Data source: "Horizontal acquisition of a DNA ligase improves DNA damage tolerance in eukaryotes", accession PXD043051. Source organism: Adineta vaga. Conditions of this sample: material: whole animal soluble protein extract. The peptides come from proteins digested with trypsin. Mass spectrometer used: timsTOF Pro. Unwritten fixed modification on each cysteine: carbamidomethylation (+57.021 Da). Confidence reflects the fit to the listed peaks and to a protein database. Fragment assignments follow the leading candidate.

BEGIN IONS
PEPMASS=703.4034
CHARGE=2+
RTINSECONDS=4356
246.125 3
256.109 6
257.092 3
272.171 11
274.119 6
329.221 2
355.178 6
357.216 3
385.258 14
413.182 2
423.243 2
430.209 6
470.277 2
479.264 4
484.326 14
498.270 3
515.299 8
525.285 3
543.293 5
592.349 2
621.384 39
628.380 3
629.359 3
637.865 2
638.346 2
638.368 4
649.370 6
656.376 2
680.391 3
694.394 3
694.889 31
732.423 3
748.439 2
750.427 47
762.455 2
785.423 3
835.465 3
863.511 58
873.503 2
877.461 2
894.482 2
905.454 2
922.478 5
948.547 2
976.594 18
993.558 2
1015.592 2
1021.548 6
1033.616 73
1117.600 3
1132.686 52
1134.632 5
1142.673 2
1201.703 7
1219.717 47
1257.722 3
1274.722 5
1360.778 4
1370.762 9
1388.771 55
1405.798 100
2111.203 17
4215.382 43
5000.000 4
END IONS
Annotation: a2 246.125; b2-H2O 256.109; y2 272.171; b2 274.119; b3-H2O 355.178; int(SVGL) 357.216; y3 385.258; b4 430.209; int(LEHV) 479.264; y4 484.326; a5 515.299; b5-H2O 525.285; b5 543.293; y5 621.384; a6 628.380; b6-H2O 638.368; b6 656.376; precursor-H2O^2 694.394; precursor-NH3^2 694.889; y6-H2O 732.423; y6 750.427; b7 785.423; y7 863.511; a8 894.482; b8 922.478; y8 976.594; a9 993.558; b9 1021.548; y9 1033.616; y10 1132.686; b10 1134.632; y11-H2O 1201.703; y11 1219.717; precursor 1405.798
Likeliest peptide: WSVGLLEHVLPR
How sure: secure, 99%
Runners-up: none in contention
Monoisotopic mass: 1404.7878 Da
Mass error: +3.2 ppm
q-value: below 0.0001
Precursor neutral mass: 1404.792 Da